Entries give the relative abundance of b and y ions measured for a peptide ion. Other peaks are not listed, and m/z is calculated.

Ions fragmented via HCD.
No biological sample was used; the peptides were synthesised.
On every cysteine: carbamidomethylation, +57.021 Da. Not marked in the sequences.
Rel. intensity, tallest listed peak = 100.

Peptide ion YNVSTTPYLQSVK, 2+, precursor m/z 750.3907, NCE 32
147.11 3 y1
246.18 1 y2
278.11 100 b2
333.21 7 y3
377.18 11 b3
417.74 3 y7(2+)
461.27 9 y4
464.21 3 b4
574.36 7 y5
737.42 2 y6
834.47 38 y7
935.52 12 y8
1036.57 12 y9
1123.60 29 y10
1222.67 10 y11

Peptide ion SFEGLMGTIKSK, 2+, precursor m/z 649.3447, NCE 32
147.11 23 y1
234.14 28 y2
235.11 100 b2
362.24 33 y3
364.15 17 b3
382.72 3 y7(2+)
421.17 27 b4
439.26 3 y8(2+)
467.77 11 y9(2+)
475.32 12 y4
532.29 30 y10(2+)
534.26 14 b5
576.37 9 y5
605.83 12 y11(2+)
633.39 78 y6
665.30 3 b6
764.43 98 y7
877.52 23 y8
934.54 89 y9
1063.58 72 y10
1151.58 6 b11

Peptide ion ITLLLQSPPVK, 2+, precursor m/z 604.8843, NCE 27
147.11 16 y1
215.14 54 b2
246.18 1 y2
328.22 45 b3
343.23 7 y3
384.73 8 y7(2+)
440.29 80 y4
441.31 45 b4
497.82 16 y9(2+)
527.32 49 y5
548.34 5 y10(2+)
554.39 8 b5
655.38 58 y6
682.45 4 b6
768.46 100 y7
769.48 34 b7
881.55 58 y8
994.63 53 y9
1062.66 2 b10
1095.68 17 y10

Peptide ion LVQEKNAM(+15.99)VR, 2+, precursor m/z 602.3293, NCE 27
213.16 29 b2
341.22 29 b3
496.25 100 y8(2+)
545.79 43 y9(2+)
606.30 43 y5
734.40 29 y6
863.44 43 y7
991.50 43 y8

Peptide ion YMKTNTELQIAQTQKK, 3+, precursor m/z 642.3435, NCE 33
147.11 11 y1
212.11 2 b3(2+)
275.21 13 y2
295.11 11 b2
316.69 2 y5(2+)
352.21 12 y6(2+)
370.18 4 b6(2+)
403.27 8 y3
408.75 11 y7(2+)
423.21 3 b3
434.70 14 b7(2+)
472.78 5 y8(2+)
491.24 10 b8(2+)
504.31 27 y4
524.25 6 b4
529.32 9 y9(2+)
555.27 9 b9(2+)
593.84 2 y10(2+)
611.81 2 b10(2+)
632.37 23 y5
638.30 5 b5
644.37 4 y11(2+)
647.33 2 b11(2+)
701.39 6 y12(2+)
703.41 100 y6
739.34 9 b6
751.91 23 y13(2+)
815.96 48 y14(2+)
816.49 89 y7
868.39 33 b7
881.48 8 y15(2+)
944.55 25 y8
981.47 16 b8
1057.64 11 y9
1109.53 16 b9
1186.68 2 y10
1287.73 2 y11